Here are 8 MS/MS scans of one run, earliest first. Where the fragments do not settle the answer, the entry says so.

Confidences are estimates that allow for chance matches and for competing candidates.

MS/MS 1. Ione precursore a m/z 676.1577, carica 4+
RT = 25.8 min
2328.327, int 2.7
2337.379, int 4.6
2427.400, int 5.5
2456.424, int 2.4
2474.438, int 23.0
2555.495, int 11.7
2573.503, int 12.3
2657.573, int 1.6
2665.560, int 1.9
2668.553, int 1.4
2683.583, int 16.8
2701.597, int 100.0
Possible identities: unidentified
Neutral mass: 2700.602 Da

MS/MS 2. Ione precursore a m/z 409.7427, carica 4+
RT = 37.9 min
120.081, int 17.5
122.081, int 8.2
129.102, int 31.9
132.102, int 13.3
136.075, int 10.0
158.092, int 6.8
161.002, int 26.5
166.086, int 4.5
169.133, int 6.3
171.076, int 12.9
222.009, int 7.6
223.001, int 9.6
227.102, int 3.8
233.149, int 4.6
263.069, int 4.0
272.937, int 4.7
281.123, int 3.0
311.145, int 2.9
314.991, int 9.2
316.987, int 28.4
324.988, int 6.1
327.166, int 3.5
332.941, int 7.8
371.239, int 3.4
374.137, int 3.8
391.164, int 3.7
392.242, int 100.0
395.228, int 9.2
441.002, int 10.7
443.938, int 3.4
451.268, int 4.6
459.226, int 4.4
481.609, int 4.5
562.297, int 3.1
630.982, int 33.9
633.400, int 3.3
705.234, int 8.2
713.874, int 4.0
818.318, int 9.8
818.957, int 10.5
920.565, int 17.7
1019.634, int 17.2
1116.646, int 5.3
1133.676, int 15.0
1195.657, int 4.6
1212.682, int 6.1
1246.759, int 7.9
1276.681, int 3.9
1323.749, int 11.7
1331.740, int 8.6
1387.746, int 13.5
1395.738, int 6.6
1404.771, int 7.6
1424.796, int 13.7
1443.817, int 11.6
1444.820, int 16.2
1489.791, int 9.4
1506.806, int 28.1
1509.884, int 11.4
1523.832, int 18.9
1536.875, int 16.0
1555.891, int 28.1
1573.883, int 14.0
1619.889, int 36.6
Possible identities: no peptide assigned
Neutral mass: 1634.942 Da

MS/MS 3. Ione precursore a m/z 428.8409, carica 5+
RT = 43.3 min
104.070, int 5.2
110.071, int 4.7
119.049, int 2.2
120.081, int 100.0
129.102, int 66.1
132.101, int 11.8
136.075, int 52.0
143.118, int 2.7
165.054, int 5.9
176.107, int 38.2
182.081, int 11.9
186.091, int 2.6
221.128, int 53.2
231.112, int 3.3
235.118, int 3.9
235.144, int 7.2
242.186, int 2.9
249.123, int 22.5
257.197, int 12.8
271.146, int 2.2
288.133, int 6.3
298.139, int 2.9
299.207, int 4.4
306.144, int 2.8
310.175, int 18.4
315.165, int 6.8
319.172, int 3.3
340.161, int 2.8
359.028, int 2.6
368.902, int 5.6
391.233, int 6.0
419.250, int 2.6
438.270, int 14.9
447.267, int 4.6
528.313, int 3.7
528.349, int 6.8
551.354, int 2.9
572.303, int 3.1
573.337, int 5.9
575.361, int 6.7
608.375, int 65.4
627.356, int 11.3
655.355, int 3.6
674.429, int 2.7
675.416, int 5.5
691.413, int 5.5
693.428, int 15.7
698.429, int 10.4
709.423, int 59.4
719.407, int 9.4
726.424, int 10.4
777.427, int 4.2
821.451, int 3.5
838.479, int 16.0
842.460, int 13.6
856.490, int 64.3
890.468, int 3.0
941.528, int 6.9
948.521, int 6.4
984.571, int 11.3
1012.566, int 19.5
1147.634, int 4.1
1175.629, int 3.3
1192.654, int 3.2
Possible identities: {"FRPGLRDVAYQYVKKGSR": "99%"}
Error: -0.9 ppm
Neutral mass: 2139.168 Da
Fragment matches: F immonium (120.081), Y immonium (136.075), y3 (319.172), int YVK (391.233), y7²⁺ (419.250), y4 (447.267), y5 (575.361), y6 (674.429), b6-H2O (709.423), b7 (842.460), b8 (941.528), y8-NH3 (948.521), a9 (984.571), b9 (1012.566), a10 (1147.634), b10 (1175.629)

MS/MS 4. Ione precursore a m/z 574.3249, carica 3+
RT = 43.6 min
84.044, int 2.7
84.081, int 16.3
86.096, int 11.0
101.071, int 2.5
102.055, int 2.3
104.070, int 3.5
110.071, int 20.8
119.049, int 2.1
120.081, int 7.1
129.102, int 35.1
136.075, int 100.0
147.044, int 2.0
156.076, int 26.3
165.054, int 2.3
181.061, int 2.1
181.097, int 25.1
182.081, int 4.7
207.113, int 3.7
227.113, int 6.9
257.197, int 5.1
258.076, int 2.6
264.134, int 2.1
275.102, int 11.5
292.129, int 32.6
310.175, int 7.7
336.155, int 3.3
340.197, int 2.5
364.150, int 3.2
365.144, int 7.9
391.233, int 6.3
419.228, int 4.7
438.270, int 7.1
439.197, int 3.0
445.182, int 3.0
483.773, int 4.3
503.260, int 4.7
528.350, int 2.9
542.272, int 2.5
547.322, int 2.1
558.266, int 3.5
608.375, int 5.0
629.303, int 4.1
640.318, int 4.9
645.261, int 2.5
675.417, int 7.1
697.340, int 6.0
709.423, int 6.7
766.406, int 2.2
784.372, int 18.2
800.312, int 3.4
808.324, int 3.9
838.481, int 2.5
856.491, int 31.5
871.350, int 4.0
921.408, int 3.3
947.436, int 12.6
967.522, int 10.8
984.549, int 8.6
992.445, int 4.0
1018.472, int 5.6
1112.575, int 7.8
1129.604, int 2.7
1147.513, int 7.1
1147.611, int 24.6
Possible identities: {"KATVIEGKQYDSILR": "30%"}
Neutral mass: 1719.953 Da
Fragment matches: E-H2O immonium (84.044), K-NH3 immonium (84.081), L/I immonium (86.096), Q immonium (101.071), E immonium (102.055), Y immonium (136.075), y6 (766.406)
Probable second peptide in the scan: YQFTGIKKY (2+, m/z 574.31): y1 (182.081), b2 (292.129), y2 (310.175), y3 (438.270), b3 (439.197), y5 (608.375), y6 (709.423), y7 (856.491), y8 (984.549)

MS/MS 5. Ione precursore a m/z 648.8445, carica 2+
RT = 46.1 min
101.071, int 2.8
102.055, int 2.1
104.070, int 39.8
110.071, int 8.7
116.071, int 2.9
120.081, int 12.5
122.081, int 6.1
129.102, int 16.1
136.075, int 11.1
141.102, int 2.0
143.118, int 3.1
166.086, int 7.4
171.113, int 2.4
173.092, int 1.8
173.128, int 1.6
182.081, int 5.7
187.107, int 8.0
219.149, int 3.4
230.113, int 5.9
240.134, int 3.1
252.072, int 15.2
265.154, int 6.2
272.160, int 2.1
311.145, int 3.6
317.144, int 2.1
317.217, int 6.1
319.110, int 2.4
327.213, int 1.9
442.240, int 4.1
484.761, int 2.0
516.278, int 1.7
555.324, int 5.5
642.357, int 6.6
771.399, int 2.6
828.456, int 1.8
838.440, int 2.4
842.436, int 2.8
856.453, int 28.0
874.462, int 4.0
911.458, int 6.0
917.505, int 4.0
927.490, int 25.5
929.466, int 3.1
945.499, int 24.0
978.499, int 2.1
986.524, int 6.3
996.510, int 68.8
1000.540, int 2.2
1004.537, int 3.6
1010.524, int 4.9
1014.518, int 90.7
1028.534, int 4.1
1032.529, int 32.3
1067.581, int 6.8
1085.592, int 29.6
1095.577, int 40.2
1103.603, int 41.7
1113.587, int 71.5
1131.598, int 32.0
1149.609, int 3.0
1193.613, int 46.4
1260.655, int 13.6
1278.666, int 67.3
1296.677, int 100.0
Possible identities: not identified
Neutral mass: 1295.674 Da

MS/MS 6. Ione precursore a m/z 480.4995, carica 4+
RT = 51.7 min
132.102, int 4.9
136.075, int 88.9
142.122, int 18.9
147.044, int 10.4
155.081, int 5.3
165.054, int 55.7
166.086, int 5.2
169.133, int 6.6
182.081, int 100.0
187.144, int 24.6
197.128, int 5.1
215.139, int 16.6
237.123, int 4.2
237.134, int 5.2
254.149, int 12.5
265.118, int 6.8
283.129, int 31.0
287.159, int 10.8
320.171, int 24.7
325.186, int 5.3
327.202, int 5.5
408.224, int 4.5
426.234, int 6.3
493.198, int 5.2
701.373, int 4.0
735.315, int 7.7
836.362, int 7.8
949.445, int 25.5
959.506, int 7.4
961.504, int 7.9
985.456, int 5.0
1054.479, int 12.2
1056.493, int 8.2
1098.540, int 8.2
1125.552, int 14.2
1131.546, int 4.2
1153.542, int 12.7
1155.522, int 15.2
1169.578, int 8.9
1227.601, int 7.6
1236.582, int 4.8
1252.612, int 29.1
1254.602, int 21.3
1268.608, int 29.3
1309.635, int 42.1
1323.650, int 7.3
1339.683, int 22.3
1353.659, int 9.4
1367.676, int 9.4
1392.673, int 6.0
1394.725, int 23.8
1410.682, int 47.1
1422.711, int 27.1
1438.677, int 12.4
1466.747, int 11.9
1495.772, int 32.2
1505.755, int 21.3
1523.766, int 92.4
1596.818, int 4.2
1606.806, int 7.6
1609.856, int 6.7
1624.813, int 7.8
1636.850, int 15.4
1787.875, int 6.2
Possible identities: none found
Neutral mass: 1917.969 Da

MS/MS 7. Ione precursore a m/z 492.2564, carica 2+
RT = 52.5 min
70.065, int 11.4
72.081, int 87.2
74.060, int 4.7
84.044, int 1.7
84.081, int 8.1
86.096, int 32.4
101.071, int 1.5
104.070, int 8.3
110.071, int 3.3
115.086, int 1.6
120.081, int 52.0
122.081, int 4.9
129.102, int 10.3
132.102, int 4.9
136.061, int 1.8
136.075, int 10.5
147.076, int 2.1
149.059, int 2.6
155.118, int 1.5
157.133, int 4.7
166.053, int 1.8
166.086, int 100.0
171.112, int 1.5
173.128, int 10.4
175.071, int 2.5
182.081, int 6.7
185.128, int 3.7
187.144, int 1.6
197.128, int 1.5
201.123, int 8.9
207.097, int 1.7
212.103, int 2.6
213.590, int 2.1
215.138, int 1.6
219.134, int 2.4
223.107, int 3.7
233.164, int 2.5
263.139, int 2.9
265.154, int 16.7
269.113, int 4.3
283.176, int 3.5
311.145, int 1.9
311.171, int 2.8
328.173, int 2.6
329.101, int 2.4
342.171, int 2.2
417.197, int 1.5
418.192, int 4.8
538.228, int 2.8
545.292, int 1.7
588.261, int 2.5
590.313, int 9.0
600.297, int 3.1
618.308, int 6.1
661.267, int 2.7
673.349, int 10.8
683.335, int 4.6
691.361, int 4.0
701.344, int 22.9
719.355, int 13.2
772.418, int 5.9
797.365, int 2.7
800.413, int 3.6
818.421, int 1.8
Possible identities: {"SSKDSITVF": "90%"}
Error: +1.1 ppm
Neutral mass: 982.498 Da
Fragment matches: V immonium (72.081), T immonium (74.060), K-NH3 immonium (84.081), L/I immonium (86.096), F immonium (120.081), a2 (147.076), y1 (166.086), int SI-CO (173.128), b2 (175.071), int IT-CO (187.144), int IT-H2O (197.128), int SI (201.123), int IT (215.138), y2 (265.154), int DSIT (417.197), b4 (418.192), a6 (590.313), b6-H2O (600.297), b6 (618.308), a7 (691.361), b7-H2O (701.344), b7 (719.355), b8-H2O (800.413), b8 (818.421)

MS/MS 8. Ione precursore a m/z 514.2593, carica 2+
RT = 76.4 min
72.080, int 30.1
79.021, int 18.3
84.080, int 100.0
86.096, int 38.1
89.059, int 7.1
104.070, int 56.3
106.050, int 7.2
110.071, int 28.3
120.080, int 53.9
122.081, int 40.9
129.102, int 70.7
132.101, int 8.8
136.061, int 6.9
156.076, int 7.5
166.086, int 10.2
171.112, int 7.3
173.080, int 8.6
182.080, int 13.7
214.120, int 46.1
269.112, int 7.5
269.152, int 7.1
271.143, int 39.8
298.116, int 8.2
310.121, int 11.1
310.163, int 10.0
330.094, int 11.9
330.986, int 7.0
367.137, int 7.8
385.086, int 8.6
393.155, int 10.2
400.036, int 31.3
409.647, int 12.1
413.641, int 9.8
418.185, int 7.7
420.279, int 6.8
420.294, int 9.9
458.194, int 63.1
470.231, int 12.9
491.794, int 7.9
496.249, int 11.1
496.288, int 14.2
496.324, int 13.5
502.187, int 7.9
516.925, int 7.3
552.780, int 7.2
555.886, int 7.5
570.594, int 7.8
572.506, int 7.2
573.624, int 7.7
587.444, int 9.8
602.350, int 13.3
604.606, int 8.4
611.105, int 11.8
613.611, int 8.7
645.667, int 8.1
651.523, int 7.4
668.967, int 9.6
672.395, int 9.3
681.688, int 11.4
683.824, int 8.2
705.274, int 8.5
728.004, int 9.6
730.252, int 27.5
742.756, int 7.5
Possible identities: unassigned
Neutral mass: 1026.504 Da

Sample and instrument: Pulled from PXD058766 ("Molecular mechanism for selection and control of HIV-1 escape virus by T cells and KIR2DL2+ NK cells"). Species listed for the study: Homo sapiens and Human immunodeficiency virus 1. Sample conditions: strain: CD4.221-C*12:02; material: B lymphoblastoid cells; treatment: HIV-1 NL4-3 infection; genotype: virus wild type; time: 3 days post infection; extract: HLA class I peptides (W6/32 immunoprecipitation); fraction: odd fraction pool. A protease was not used on the sample before the peptides were measured. Run on Q Exactive HF.